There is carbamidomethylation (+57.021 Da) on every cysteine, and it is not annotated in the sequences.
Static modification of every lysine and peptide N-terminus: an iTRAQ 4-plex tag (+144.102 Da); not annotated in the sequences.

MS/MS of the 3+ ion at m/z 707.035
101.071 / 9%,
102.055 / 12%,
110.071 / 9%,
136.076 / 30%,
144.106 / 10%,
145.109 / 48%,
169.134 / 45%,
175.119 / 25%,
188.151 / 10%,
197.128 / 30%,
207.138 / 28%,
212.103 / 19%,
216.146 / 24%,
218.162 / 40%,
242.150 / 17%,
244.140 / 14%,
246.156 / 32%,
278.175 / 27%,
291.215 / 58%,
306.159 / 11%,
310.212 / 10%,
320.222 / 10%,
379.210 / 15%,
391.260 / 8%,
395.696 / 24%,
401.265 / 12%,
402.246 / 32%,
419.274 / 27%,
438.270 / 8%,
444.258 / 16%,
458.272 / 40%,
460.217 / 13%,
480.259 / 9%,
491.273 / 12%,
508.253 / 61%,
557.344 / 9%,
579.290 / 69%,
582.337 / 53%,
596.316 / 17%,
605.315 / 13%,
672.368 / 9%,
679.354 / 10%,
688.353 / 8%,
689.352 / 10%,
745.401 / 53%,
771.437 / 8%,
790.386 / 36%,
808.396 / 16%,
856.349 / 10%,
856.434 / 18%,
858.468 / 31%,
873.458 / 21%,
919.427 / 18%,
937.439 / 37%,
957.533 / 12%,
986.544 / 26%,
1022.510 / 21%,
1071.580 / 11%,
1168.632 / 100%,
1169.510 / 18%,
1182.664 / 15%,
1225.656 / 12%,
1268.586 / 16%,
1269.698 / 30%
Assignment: AYEAQTEPVLQYYQK
How sure: confident, 99%
Elemental formula: C92[13C]6H147N21[15N]2O29 | Theoretical neutral mass: 2118.0877 Da | Intensity explained: 55% | Bond coverage: 12 of 14 | Species: Mus musculus | Observed mass: 2118.083 Da | Order not shown by the fragments: Q5-T6, P8-V9
Interpreted peaks: b4 (579.290) | b3 (508.253) | y1 (291.215) | y4 (745.401) | y3 (582.337) | cleaved tag (145.109) | int(PV-CO) (169.134) | b7 (937.439) | b6-H2O (790.386) | y2-NH3 (402.246) | Imm-Y (136.076) | int(PV) (197.128) | y2 (419.274) | y6 (986.544) | b1 (216.146) | y5 (873.458) | b7-H2O (919.427) | y5-NH3 (856.434) | int(LQ) (242.150) | b6 (808.396) | y8 (1182.664) | b2 (379.210) | y2-H2O (401.265) | Imm-E (102.055) | a1 (188.151) | int(PVL) (310.212) | a3 (480.259) | Imm-Q (101.071) | int(PVLQ) (438.270)

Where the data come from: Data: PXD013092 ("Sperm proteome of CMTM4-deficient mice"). Organism: Mus musculus. Proteins were cut into peptides with trypsin. Acquired on Q Exactive.